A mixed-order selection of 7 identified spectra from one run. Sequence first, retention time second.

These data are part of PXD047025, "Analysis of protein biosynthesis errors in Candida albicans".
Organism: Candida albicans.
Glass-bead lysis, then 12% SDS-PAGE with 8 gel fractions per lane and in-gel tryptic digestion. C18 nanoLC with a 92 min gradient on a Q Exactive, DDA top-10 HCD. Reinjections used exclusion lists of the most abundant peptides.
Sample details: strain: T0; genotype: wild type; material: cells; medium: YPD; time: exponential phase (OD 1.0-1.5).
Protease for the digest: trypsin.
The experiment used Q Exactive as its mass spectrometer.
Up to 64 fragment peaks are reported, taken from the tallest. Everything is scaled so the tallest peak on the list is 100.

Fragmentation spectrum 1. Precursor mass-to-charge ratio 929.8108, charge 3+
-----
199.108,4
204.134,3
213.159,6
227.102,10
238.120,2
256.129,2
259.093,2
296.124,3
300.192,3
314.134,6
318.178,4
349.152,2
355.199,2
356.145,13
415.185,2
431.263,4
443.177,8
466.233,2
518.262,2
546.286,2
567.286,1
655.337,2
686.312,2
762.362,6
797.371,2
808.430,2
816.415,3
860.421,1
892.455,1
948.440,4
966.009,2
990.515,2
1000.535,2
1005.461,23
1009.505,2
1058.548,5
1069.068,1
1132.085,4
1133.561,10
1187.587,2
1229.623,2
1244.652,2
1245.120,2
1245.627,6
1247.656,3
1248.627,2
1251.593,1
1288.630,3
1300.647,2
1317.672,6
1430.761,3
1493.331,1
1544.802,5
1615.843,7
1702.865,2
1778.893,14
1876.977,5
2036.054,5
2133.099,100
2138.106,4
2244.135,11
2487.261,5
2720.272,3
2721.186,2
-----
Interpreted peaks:
- 204.134: y2
- 318.178: y3
- 431.263: y4
- 546.286: y5
- 762.362: y7
- 948.440: y8
- 1005.461: y9
- 1133.561: y10
- 567.286: y10^2+
- 1317.672: y12
- 1430.761: y13
- 1544.802: y14
- 1615.843: y15
- 808.430: y15^2+
- 1778.893: y16
- 2036.054: y19
- 2133.099: y20
- 213.159: b2
- 300.192: b3
- 655.337: b6
- 1229.623: y11-NH3
- 1300.647: y12-NH3
- 1058.548: y20-NH3^2+
- 2244.135: y21-H2O
- 1187.587: y22-NH3^2+
- 199.108: internal PE-CO
- 227.102: internal PE
- 238.120: internal PGT-H2O
- 256.129: internal PGT
- 259.093: internal EE
- 296.124: internal SPE-H2O
- 314.134: internal SPE
- 349.152: internal YAN
- 355.199: internal PGTV
- 356.145: internal PEE
- 443.177: internal SPEE
- 518.262: internal PGTVY
Best match: LVSPEEPGTVYANLALKGWSEDLNGK - 99%
Eluted at 75.7 min

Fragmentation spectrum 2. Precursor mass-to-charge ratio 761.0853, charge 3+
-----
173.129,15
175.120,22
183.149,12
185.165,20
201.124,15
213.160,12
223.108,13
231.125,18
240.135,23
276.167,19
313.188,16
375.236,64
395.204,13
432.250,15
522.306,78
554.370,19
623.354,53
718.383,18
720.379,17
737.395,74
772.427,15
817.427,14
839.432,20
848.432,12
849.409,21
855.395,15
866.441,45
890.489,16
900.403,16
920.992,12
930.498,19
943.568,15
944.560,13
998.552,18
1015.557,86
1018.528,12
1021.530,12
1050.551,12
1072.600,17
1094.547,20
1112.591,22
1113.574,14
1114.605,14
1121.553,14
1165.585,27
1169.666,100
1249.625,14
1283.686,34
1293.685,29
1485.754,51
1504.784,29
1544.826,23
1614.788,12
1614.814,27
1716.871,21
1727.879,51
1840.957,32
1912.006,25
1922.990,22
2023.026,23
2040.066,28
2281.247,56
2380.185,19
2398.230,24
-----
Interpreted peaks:
- 943.568: y8
- 1072.600: y9
- 1169.666: y10
- 1283.686: y11
- 1485.754: y13
- 1614.788: y14
- 1727.879: y15
- 1840.957: y16
- 920.992: y16^2+
- 1912.006: y17
- 2040.066: y18
- 718.383: y19^3+
- 554.370: b5
- 998.552: b9
- 1112.591: b10
- 1922.990: b17
- 1018.528: b18^2+
- 2023.026: y18-NH3
- 817.427: b15-H2O^2+
- 2281.247: parent
- 313.188: internal IQA
Best match: KIQAILESDNPEEALRDLVK - 99%
Eluted at 68.4 min

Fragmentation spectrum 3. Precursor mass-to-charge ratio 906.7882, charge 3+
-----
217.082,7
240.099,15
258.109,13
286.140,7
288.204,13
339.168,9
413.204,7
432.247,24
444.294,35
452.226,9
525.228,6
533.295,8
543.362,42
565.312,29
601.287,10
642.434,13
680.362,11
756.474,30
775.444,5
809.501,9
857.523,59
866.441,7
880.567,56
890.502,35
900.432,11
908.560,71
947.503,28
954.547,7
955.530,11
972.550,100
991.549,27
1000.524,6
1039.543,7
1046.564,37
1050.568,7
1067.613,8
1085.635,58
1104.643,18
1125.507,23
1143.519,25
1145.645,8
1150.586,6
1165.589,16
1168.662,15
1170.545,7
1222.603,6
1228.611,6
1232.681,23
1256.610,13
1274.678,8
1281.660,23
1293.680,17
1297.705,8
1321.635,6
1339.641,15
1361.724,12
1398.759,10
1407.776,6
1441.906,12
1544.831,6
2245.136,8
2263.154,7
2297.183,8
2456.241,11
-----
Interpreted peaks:
- 288.204: y2
- 444.294: y4
- 543.362: y5
- 642.434: y6
- 756.474: y7
- 857.523: y8
- 972.550: y9
- 1085.635: y10
- 1232.681: y11
- 1361.724: y12
- 258.109: b2
- 1143.519: b10
- 1256.610: b11
- 954.547: y9-H2O
- 955.530: y9-NH3
- 1398.759: y13-CH4SO
- 240.099: b2-H2O
- 339.168: b3-H2O
- 525.228: b5-H2O
- 1125.507: b10-H2O
- 1339.641: b12-H2O
- 1228.611: a11
- 217.082: internal DT
- 286.140: internal VGE
Best match: EQVGELKDEDITEM[Oxidation]LDTNVVGVIR - 99%
Eluted at 68.3 min

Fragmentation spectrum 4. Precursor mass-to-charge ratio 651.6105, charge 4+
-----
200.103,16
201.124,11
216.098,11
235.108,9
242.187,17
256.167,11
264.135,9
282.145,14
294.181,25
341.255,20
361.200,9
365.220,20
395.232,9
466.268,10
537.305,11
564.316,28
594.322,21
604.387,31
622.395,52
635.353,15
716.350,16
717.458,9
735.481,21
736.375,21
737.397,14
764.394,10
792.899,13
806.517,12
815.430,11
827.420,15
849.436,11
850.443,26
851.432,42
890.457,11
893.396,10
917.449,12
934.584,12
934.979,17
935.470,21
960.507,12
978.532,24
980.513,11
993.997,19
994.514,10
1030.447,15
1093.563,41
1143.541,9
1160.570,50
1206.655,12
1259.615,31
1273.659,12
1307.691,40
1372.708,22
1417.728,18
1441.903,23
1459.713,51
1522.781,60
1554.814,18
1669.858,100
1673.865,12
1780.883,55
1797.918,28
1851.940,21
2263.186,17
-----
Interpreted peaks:
- 294.181: y2
- 365.220: y3
- 564.316: y5
- 635.353: y6
- 850.443: y8
- 978.532: y9
- 1093.563: y10
- 1206.655: y11
- 1307.691: y12
- 1522.781: y14
- 1669.858: y15
- 1797.918: y16
- 934.979: y17^2+
- 2263.186: y21
- 242.187: b2
- 341.255: b3
- 622.395: b6
- 735.481: b7
- 806.517: b8
- 934.584: b9
- 1780.883: y16-NH3
- 890.457: y16-H2O^2+
- 1851.940: y17-NH3
- 604.387: b6-H2O
- 200.103: internal AQ
- 201.124: internal SI
- 216.098: internal SQ
- 235.108: internal FS
- 264.135: internal PPS-H2O
- 282.145: internal PPS
- 395.232: internal PPSI
- 466.268: internal PPSIA
- 594.322: internal PPSIAQ
Best match: LKVPPSIAQFSQTLDKNTAAQAFK - 99%
Eluted at 68.1 min

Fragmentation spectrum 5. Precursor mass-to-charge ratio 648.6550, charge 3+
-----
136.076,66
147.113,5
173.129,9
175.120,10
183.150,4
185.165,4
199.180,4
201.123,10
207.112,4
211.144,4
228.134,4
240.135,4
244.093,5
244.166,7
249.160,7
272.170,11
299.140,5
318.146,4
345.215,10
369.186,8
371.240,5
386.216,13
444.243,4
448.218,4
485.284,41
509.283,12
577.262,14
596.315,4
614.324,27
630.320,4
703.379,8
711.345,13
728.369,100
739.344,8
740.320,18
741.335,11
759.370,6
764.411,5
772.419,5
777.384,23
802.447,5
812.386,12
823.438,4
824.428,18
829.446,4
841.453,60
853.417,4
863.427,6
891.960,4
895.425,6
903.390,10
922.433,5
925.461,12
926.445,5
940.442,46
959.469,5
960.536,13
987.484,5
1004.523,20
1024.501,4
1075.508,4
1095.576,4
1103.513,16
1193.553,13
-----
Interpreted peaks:
- 175.120: y1
- 272.170: y2
- 386.216: y3
- 485.284: y4
- 614.324: y5
- 728.369: y6
- 841.453: y7
- 1004.523: y8
- 201.123: b2
- 444.243: b4
- 777.384: b7
- 940.442: b8
- 1103.513: b9
- 369.186: y3-NH3
- 596.315: y5-H2O
- 711.345: y6-NH3
- 823.438: y7-H2O
- 824.428: y7-NH3
- 987.484: y8-NH3
- 863.427: y14-H2O^2+
- 630.320: b6-H2O
- 759.370: b7-H2O
- 922.433: b8-H2O
- 173.129: a2
- 1075.508: a9
- 228.134: internal LN
- 244.093: internal NE
- 448.218: internal KDGF
- 136.076: immonium Y
Best match: SLKDGFEYYLNEVNPR - 99%
Eluted at 66.0 min

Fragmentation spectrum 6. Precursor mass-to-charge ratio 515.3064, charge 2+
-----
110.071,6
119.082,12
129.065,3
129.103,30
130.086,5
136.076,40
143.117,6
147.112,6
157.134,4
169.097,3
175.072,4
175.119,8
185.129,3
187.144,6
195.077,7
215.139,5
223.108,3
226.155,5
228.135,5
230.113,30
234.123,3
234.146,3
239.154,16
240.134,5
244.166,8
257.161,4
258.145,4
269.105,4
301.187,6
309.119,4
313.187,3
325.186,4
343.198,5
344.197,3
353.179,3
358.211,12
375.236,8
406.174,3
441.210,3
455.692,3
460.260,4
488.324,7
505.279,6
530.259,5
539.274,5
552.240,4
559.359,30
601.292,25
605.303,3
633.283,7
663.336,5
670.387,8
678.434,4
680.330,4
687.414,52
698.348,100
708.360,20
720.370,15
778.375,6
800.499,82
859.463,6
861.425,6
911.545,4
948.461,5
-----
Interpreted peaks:
- 175.119: y1
- 375.236: y3
- 488.324: y4
- 559.359: y5
- 687.414: y6
- 800.499: y7
- 230.113: b2
- 343.198: b3
- 358.211: y3-NH3
- 670.387: y6-NH3
- 325.186: b3-H2O
- 313.187: internal LQA
Best match: TQLQAISLR - 99%
Eluted at 37.7 min

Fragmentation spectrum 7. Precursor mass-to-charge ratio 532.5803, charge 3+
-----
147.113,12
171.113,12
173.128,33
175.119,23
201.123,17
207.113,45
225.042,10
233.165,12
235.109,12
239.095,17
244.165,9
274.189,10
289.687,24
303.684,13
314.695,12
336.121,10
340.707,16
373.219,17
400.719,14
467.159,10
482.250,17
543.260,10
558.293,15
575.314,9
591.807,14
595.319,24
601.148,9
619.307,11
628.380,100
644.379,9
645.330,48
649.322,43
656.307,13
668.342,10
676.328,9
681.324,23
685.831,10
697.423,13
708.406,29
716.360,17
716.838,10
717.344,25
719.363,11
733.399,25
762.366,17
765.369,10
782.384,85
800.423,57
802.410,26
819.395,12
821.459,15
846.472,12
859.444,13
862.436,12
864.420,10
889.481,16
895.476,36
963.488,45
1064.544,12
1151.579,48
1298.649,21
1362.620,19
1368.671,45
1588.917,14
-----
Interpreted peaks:
- 175.119: y1
- 373.219: y3
- 558.293: y5
- 645.330: y6
- 782.384: y7
- 895.476: y8
- 681.324: y12^2+
- 716.838: y13^2+
- 235.109: b2
- 765.369: y7-NH3
- 649.322: y12-CH4SO^2+
- 1368.671: y13-CH4SO
- 207.113: a2
- 467.159: internal DGFM[Oxidation]
Best match: YADGFM[Oxidation]IHSGQPTR - 99%
Eluted at 31.3 min